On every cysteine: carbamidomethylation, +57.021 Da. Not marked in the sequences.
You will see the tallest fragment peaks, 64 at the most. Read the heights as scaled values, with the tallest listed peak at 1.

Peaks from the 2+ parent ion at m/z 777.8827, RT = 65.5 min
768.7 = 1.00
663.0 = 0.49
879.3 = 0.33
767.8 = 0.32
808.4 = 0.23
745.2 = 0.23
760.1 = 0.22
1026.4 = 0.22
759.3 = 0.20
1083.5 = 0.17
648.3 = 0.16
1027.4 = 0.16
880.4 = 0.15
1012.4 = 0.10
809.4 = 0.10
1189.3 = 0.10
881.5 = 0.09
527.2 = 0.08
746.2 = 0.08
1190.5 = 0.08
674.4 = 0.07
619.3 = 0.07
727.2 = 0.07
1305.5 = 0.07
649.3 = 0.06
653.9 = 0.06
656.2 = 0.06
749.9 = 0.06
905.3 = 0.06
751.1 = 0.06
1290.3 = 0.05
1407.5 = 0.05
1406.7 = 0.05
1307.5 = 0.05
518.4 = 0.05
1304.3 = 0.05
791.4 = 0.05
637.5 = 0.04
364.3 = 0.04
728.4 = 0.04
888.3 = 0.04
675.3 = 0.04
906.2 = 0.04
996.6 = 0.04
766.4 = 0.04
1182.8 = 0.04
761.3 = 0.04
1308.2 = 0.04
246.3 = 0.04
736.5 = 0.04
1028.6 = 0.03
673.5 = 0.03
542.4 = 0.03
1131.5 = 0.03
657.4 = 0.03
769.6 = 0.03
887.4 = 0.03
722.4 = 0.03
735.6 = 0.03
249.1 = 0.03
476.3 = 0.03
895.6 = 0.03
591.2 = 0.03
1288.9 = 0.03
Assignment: QDEVSTEELGNVTK(+6) - more likely than not, 75%
Observed mass: 1553.751 Da
Marked peaks:
| m/z | ion |
|---|---|
| 619.3 | y6-18 |
| 637.5 | y6 |
| 766.4 | y7 |
| 768.7 | parent-18^2+ |
| 895.6 | y8 |
| 996.6 | y9 |
| 1083.5 | y10 |
| 1182.8 | y11 |

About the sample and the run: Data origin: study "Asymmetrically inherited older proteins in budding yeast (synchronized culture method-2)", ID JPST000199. The sample material stems from Saccharomyces cerevisiae. Sample conditions: run type: fraction series; material: daughter cells; time: one synchronized cell cycle from virgin G1 cells; fraction: 1. The protease used was trypsin. MS/MS acquired on LTQ Orbitrap. Fragment m/z values are accurate only to about 0.5.